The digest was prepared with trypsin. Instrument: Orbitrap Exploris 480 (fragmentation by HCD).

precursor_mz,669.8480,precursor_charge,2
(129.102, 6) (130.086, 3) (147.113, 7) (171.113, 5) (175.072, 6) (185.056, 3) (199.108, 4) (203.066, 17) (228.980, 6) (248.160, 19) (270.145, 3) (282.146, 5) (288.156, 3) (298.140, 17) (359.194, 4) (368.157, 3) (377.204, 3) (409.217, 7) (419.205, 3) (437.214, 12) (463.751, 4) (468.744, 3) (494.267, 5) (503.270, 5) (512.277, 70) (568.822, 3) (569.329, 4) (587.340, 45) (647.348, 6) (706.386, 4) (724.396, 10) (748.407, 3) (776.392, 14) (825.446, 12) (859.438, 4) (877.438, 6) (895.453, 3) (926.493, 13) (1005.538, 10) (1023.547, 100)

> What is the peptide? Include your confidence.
{"DSIPTTHPIETK": "99%"}

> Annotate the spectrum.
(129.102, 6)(y1-H2O) (130.086, 3)(y1-NH3) (147.113, 7)(y1) (171.113, 5)(internal PT-CO) (175.072, 6)(a2) (185.056, 3)(b2-H2O) (199.108, 4)(internal PT) (203.066, 17)(b2) (228.980, 6)(unknown) (248.160, 19)(y2) (270.145, 3)(unknown) (282.146, 5)(unknown) (288.156, 3)(a3) (298.140, 17)(b3-H2O) (359.194, 4)(y3-H2O) (368.157, 3)(unknown) (377.204, 3)(y3) (409.217, 7)(unknown) (419.205, 3)(unknown) (437.214, 12)(internal PTTH) (463.751, 4)(y8(2+)) (468.744, 3)(unknown) (494.267, 5)(unknown) (503.270, 5)(y9-H2O(2+)) (512.277, 70)(y9(2+)) (568.822, 3)(y10(2+)) (569.329, 4)(y5-H2O) (587.340, 45)(y5) (647.348, 6)(internal PTTHPI) (706.386, 4)(y6-H2O) (724.396, 10)(y6) (748.407, 3)(unknown) (776.392, 14)(unknown) (825.446, 12)(y7) (859.438, 4)(unknown) (877.438, 6)(unknown) (895.453, 3)(unknown) (926.493, 13)(y8) (1005.538, 10)(y9-H2O) (1023.547, 100)(y9)

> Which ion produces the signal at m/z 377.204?
The peak at m/z 377.204 is y3: the last 3 residues (ETK), charge 1+.

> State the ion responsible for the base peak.
The m/z 1023.547 peak is y9, meaning the last 9 residues (PTTHPIETK), charge 1+.